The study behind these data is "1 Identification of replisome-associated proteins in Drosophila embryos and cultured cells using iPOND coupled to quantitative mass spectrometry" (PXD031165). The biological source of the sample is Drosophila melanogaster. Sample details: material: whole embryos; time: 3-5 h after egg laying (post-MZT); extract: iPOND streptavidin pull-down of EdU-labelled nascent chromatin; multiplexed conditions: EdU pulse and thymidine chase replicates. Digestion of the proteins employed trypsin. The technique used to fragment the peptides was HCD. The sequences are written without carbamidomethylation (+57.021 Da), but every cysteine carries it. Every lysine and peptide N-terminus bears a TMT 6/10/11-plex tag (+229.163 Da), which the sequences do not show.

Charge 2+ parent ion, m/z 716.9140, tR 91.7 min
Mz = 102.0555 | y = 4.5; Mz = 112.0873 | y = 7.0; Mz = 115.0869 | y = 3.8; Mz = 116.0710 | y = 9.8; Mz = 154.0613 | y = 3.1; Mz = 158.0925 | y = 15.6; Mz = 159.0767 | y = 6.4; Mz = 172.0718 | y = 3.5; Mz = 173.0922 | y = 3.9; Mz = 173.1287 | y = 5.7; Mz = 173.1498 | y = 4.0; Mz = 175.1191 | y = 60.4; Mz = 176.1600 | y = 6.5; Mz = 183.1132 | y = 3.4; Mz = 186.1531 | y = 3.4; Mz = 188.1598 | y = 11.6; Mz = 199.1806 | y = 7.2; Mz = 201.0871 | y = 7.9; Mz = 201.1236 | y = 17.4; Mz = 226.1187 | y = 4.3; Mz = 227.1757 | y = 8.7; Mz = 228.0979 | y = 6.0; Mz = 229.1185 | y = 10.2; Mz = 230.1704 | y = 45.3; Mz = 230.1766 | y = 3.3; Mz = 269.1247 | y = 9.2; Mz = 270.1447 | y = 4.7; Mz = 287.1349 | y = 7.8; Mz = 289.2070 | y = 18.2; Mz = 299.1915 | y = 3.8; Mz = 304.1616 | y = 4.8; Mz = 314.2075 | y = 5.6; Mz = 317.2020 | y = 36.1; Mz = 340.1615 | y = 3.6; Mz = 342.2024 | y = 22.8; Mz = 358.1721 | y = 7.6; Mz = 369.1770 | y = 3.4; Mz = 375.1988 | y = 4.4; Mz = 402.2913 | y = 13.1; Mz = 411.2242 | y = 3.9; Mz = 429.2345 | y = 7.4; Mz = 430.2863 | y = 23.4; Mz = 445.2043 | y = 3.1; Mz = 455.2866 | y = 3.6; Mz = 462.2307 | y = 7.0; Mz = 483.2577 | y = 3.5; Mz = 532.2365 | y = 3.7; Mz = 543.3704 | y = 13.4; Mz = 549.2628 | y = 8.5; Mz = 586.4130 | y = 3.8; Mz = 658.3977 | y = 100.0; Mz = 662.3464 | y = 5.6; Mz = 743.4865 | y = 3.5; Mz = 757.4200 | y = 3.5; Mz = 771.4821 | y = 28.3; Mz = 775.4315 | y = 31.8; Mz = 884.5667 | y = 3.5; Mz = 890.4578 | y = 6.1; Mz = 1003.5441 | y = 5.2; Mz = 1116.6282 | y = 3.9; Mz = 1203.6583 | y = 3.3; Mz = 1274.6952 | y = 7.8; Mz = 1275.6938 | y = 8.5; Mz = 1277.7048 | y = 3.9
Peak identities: 175.1191 [y1 +R], 304.1616 [y2 +E], 375.1988 [y3 +A], 462.2307 [y4 +S], 549.2628 [y5 +S], 662.3464 [y6 +I], 775.4315 [y7 +I], 890.4578 [y8 +D], 1003.5441 [y9 +L], 1116.6282 [y10 +L], 317.2020 [b1 +S], 430.2863 [b2 +L], 543.3704 [b3 +L], 658.3977 [b4 +D], 771.4821 [b5 +I], 884.5667 [b6 +I], 158.0925 [y1-NH3], 287.1349 [y2-NH3], 358.1721 [y3-NH3], 445.2043 [y4-NH3], 532.2365 [y5-NH3], 757.4200 [y7-H2O], 289.2070 [a1], 402.2913 [a2], 743.4865 [a5], 159.0767 [SA internal], 173.0922 [AE-CO internal], 173.1287 [IS-CO internal], 183.1132 [IS-H2O internal], 199.1806 [LL-CO internal], 201.0871 [AE internal], 201.1236 [IS internal], 227.1757 [LL internal], 229.1185 [LD internal], 314.2075 [IIS internal], 342.2024 [LLD internal], 429.2345 [DIIS internal], 455.2866 [LLDI internal], 102.0555 [Imm-E], 112.0873 [Imm-R-NH3], 230.1704 [intact tag]
Candidate sequences:
1. SLLDIISSAER	0.99
Modified residues: only the fixed ones | Elemental formula: C59[13C]4H110N15[15N]O21 | Calculated mass: 1431.8136 Da | Error: -0.1 ppm | Intensity explained: 83% | Cleavages seen: 10 of 10 | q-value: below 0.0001 | Organism: Drosophila melanogaster | Neutral mass: 1431.813 Da | Order not fixed by the main ion series: none